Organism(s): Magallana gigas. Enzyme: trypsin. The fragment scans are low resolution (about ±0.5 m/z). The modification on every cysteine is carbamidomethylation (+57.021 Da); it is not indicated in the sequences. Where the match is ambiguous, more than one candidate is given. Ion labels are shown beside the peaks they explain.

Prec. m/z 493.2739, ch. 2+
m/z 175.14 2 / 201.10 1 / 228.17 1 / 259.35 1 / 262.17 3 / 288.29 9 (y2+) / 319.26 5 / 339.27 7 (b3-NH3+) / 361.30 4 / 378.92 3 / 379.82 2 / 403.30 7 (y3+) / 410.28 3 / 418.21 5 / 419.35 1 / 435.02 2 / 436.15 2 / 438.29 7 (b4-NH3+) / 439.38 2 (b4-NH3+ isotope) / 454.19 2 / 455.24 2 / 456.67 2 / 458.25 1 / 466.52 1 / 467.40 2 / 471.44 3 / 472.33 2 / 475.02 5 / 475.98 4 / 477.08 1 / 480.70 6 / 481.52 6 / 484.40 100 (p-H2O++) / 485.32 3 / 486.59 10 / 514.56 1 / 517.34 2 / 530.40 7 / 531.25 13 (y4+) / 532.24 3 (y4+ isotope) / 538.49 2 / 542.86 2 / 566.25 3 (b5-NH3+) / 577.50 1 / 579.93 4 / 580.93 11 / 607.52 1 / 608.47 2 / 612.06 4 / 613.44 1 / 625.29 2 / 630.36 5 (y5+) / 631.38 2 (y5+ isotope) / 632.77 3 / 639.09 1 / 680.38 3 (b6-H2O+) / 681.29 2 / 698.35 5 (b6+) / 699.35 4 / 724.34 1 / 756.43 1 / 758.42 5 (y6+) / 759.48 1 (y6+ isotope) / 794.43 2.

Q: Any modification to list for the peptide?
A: No, nothing to report.

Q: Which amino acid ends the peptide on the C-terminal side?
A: Arginine, symbol R.

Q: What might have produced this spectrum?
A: {"QVQVQDIR": 0.99}

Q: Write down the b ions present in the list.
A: b6.